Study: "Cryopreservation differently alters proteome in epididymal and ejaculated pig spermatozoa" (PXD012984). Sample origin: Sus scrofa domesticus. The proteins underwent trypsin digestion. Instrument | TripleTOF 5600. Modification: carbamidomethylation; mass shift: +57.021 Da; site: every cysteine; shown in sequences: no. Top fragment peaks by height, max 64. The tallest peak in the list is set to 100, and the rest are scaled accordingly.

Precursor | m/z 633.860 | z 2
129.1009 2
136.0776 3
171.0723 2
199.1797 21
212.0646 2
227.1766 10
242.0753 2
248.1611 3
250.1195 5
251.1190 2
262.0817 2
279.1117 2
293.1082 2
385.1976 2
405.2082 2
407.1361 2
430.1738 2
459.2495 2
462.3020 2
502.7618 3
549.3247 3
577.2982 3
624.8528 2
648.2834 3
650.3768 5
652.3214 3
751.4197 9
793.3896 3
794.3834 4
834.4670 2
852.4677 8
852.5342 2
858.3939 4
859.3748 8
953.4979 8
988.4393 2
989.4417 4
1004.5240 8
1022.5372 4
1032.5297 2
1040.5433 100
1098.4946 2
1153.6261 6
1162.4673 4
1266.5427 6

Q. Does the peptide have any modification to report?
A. No modification to report.

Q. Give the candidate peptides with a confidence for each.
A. IISTTTTSTLTK
ID confidence: 99%
Alternatives: none

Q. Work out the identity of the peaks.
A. 248.1611: y2; 549.3247: y5; 650.3768: y6; 751.4197: y7; 852.4677: y8; 953.4979: y9; 1040.5433: y10; 1153.6261: y11; 227.1766: b2; 129.1009: y1-H2O; 834.4670: y8-H2O; 1022.5372: y10-H2O; 199.1797: a2; 624.8528: precursor-H2O²⁺

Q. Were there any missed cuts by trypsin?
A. No, none.

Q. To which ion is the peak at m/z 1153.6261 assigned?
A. m/z 1153.6261 = y11; the last 11 residues (ISTTTTSTLTK), charge 1+.

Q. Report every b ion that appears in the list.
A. b2.